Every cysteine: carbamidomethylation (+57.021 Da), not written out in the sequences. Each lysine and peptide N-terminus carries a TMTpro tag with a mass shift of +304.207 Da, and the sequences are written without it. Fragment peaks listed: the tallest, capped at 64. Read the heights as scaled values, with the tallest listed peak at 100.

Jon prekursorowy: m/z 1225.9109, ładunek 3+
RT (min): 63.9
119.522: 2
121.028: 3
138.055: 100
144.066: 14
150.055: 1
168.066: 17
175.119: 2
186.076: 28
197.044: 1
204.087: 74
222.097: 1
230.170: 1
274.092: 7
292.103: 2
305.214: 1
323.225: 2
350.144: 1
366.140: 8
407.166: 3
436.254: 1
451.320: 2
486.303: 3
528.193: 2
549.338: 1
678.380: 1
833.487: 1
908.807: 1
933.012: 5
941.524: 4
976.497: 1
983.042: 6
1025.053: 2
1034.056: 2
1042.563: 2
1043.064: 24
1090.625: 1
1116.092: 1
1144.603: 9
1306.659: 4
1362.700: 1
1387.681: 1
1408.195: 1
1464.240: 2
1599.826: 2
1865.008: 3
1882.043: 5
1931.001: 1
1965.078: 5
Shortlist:
  MIENGSLSFLPTLR with an N-glycan of about 1794 Da, composition not settled	90%
Fragment ions:
- y1, 175.119
- y4, 486.303
- y7, 833.487
- y10, 1090.625
- b1, 436.254
- b2, 549.338
- b3, 678.380
- ox HexNAc fragment, 138.055
- ox HexNAc fragment, 144.066
- ox HexNAc-2H2O, 168.066
- ox HexNAc-H2O, 186.076
- ox HexNAc, 204.087
- ox HexHexNAc, 366.140
- ox Hex2HexNAc, 528.193
- Y0²⁺, 941.524
- Y1²⁺, 1043.064
- Y1+Fuc²⁺, 1116.092
- Y2²⁺, 1144.603
- Y4²⁺, 1306.659
- Y5²⁺, 1387.681
- Y0, 1882.043
- whole tag, 305.214

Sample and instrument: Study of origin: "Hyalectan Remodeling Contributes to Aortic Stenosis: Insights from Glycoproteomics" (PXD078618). This one is from Homo sapiens. Sample details: material: aortic valve leaflet; extract: guanidine HCl extract, glycopeptide enriched (HILIC-Z); multiplexed groups: control valve, noncalcified and calcified regions of diseased valve, pooled reference. The proteins had been digested by trypsin. Instrument and fragmentation method: Orbitrap Ascend, HCD.